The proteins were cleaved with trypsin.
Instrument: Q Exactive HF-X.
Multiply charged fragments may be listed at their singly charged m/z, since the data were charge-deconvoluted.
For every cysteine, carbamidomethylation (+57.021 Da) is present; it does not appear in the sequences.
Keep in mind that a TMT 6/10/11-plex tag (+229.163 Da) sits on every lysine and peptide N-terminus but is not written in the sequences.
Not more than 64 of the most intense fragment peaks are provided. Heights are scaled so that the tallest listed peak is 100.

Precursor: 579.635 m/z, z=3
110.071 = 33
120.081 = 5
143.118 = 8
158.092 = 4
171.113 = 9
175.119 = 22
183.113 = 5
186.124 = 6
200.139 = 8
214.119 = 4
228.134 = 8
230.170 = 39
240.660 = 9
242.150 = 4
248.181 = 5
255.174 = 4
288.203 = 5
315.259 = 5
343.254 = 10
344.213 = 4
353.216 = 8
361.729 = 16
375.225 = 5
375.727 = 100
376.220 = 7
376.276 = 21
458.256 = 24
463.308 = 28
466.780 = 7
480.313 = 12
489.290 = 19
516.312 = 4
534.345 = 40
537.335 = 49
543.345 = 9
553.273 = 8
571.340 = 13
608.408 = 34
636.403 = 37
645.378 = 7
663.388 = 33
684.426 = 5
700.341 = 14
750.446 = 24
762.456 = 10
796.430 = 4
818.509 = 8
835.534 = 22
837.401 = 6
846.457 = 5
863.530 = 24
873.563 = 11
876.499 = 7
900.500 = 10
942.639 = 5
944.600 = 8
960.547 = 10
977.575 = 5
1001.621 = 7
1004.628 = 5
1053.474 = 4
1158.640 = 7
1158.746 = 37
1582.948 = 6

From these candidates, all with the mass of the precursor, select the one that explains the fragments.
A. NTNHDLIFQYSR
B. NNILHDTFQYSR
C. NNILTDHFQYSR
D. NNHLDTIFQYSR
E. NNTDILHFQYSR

C: NNILTDHFQYSR. Matches among the b and y ions: 4 for A, 8 for B, 10 for C, 5 for D and 7 for E.

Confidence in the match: 0.99
Peak assignments: 230.17 -> cleaved tag, 110.07 -> H immonium, 458.26 -> b(2), 175.12 -> y(1), 700.34 -> y(5), 571.34 -> b(3), 900.50 -> b(6), 543.35 -> a(3), 553.27 -> y(4), 837.40 -> y(6), 684.43 -> b(4), 120.08 -> F immonium, 158.09 -> y(1)-NH3, 1053.47 -> y(8), 344.21 -> b(1)